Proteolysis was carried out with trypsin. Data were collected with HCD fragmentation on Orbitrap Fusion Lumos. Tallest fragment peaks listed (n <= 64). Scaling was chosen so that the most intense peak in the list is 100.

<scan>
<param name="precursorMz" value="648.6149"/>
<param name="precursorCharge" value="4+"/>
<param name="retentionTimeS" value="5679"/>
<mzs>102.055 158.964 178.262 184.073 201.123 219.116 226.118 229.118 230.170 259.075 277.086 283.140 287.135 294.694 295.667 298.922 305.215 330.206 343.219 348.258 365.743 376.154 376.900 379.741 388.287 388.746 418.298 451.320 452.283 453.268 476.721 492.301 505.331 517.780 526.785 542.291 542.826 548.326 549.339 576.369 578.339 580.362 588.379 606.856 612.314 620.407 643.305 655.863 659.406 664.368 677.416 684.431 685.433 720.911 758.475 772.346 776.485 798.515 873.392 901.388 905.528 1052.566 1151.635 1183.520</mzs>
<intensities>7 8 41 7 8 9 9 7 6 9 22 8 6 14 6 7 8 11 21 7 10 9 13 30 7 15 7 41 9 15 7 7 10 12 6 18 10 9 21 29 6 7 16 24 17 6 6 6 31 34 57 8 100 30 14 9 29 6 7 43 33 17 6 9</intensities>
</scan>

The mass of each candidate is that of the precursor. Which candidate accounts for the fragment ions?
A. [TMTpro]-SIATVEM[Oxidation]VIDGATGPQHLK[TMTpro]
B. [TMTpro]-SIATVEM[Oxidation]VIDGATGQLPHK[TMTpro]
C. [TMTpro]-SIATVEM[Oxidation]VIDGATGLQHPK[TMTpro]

Answer: B

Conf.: 0.99
Annotated peaks:
* 451.320 = y1
* 588.379 = y2
* 294.694 = y2^2
* 685.433 = y3
* 343.219 = y3^2
* 798.515 = y4
* 492.301 = y6^2
* 542.826 = y7^2
* 578.339 = y8^2
* 606.856 = y9^2
* 664.368 = y10^2
* 720.911 = y11^2
* 505.331 = b2
* 576.369 = b3
* 677.416 = b4
* 776.485 = b5
* 905.528 = b6
* 1052.566 = b7
* 1151.635 = b8
* 659.406 = b4-18
* 758.475 = b5-18
* 201.123 = internal-TV
* 229.118 = internal-VE
* 259.075 = internal-EM[Oxidation]-18
* 277.086 = internal-EM[Oxidation]
* 287.135 = internal-TGQ
* 376.154 = internal-VEM[Oxidation]
* 102.055 = imm. E
* 305.215 = whole tag